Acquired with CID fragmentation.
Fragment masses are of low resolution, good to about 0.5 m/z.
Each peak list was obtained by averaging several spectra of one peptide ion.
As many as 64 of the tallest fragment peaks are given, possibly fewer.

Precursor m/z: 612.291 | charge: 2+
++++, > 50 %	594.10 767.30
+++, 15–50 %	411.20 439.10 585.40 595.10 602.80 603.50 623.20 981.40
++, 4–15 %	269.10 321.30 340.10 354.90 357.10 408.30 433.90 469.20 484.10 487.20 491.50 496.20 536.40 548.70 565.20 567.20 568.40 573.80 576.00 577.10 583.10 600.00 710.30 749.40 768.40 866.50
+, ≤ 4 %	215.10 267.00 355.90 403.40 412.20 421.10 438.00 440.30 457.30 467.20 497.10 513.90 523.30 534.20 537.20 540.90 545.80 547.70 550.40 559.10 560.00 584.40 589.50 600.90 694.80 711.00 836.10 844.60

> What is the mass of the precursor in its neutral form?
Applying (m/z − 1.00728) × 2 yields 1222.567 Da.

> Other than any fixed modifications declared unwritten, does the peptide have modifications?
No reportable modification.

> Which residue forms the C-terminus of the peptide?
Lysine, symbol K.

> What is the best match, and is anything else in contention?
#1 EIDVGSSQSSSK, almost certain, 99%

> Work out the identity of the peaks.
  215.10 a2
  340.10 b3-H2O
  408.30 y4
  433.90 y9^2+
  439.10 b4-H2O
  440.30 b4-H2O isotope
  457.30 b4
  496.20 b5-H2O
  497.10 b5-H2O isotope
  547.70 y11^2+
  603.50 parent-H2O^2+
  623.20 y6
  710.30 y7
  749.40 y8-H2O
  767.30 y8
  768.40 y8 isotope
  866.50 y9
  981.40 y10

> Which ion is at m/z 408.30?
m/z 408.30: y4, the last 4 residues (SSSK), charge 1+.

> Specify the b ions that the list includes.
b4.